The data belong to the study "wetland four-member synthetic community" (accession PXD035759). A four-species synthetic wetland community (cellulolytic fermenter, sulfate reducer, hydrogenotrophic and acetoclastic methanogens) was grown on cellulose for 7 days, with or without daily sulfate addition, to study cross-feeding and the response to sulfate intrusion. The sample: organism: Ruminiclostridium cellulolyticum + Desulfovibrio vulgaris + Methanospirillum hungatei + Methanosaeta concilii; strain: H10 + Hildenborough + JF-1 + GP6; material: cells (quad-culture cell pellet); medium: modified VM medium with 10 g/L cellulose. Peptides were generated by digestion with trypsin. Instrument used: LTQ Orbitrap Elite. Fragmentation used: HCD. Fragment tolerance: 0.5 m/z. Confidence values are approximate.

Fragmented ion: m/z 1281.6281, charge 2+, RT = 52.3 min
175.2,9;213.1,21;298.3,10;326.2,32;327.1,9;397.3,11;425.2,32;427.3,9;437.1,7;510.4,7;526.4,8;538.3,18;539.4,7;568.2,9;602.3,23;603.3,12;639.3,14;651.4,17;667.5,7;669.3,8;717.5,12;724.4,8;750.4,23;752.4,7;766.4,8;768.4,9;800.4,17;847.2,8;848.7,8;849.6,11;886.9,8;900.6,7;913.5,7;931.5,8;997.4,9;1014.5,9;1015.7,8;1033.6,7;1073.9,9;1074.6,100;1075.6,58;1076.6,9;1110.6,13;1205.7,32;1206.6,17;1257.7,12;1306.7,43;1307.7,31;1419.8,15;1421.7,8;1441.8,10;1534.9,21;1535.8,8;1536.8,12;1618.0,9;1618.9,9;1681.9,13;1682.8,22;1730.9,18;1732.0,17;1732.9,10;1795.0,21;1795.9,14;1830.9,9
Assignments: 175.2 is y_1 | 717.5 is y_7 | 848.7 is y_8 | 1074.6 is y_10 | 1205.7 is y_11 | 1306.7 is y_12 | 1419.8 is y_13 | 1534.9 is y_14 | 1681.9 is y_15 | 1795.0 is y_16 | 669.3 is b_6 | 326.2 is b_3-H2O | 538.3 is b_5-H2O | 651.4 is b_6-H2O | 750.4 is b_7-H2O | 539.4 is b_5-H2O M+1 | 1075.6 is y_10 M+1 | 1206.6 is y_11 M+1 | 1307.7 is y_12 M+1 | 1535.8 is y_14 M+1 | 1795.9 is y_16 M+1
Leading candidate: ELTPDLVIM[Oxidation]DITMPEMDGVTAVR
How sure: very strong, 99%
Theoretical neutral mass: 2561.2427 Da | Mass error: -0.4 ppm | Intensity explained: 52% | Backbone bonds with an ion: 11 of 22 | Protein match: Stage 0 sporulation protein A homolog (Ccel_2037, B8I3P0) | Measured neutral mass: 2561.242 Da | Order taken from the database: E1-L6, P14-E15, D17-V22